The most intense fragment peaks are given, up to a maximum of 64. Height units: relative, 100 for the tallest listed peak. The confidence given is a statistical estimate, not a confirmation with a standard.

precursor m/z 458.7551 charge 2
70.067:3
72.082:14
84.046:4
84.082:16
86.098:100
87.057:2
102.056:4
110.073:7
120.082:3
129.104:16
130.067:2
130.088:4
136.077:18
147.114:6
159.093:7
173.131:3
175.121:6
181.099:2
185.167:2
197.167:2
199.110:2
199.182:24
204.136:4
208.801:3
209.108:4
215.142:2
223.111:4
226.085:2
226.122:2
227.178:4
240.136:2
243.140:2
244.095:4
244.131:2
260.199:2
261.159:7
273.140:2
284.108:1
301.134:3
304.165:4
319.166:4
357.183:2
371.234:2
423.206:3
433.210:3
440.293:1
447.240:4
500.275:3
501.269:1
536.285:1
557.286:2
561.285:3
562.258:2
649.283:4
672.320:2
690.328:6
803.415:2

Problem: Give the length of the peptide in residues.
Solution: A total of 8 residues.

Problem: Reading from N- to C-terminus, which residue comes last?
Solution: K, that is, lysine.

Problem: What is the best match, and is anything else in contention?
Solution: IIEGEN(deam)LK (99%)

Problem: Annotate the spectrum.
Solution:
y1 147.11
y2 260.20
y5 561.29
y6 690.33
y7 803.42
b2 227.18
y1-H2O 129.10
y1-NH3 130.09
y4-NH3(2+) 244.13
y6-H2O 672.32
a2 199.18
E-H2O immonium 84.05
K-NH3 immonium 84.08
L/I immonium 86.10
E immonium 102.06

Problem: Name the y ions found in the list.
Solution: y1, y2, y5, y6 and y7.

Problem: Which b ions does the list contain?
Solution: b2.

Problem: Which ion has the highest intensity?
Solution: Peak m/z 86.098 -> L/I immonium: the immonium ion of leucine or isoleucine.

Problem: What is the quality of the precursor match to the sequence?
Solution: +4.7 ppm, based on a calculated m/z of 458.7529.